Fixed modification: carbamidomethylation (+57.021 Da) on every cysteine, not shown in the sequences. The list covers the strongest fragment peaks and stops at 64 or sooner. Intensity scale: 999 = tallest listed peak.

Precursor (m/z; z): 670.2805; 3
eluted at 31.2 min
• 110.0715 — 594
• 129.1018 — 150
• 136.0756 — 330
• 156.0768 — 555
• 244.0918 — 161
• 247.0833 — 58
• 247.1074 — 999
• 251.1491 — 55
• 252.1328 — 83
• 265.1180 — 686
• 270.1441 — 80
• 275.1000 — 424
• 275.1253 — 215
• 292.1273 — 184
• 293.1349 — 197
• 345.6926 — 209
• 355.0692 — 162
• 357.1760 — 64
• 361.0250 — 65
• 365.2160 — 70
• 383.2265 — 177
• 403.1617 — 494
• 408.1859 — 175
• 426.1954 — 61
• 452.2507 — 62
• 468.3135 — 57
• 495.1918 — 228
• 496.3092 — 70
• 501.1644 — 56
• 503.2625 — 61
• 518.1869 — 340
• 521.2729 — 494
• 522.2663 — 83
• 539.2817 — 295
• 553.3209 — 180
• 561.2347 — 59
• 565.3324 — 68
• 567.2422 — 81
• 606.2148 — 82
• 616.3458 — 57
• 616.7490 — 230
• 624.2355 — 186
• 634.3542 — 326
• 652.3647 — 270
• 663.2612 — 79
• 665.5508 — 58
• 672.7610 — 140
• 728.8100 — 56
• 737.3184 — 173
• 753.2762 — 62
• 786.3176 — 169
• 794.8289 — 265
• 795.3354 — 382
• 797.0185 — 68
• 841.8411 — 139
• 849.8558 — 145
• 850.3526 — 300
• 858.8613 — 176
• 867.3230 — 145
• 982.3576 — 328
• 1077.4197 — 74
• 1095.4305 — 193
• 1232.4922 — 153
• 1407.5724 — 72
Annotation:
y(1)	156.0768
y(2)	293.1349
y(4)	495.1918
y(5)	624.2355
y(6)	753.2762
y(7)	867.3230
y(8)	982.3576
y(9)	1095.4305
y(10)	1232.4922
y(10) 2+	616.7490
y(12) 2+	737.3184
y(13) 2+	794.8289
b(14) 2+	858.8613
y(2)-H2O	275.1253
y(9)-H2O	1077.4197
y(12)-NH3 2+	728.8100
y(13)-NH3 2+	786.3176
b(2)-H2O	275.1000
b(3)-H2O	403.1617
b(4)-H2O	518.1869
b(14)-H2O 2+	849.8558
a(2)	265.1180
int. QD	244.0918
int. HL	251.1491
int. YQ	292.1273
int. QDL	357.1760
Imm-H	110.0715
Imm-Y	136.0756
y(13) 2+ iso1	795.3354
Candidate peptides:
1) EYQDLQHLDNEESDHH (99%)
Modifications: none | Formula: C83H117N25O34 | Theoretical neutral mass: 2007.8195 Da | Precursor error: +0.1 ppm | Residues the ladder does not order: E1-Q3, L5-Q6, S13-D14

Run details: The sample was prepared from Homo sapiens. Fragmentation mode: HCD.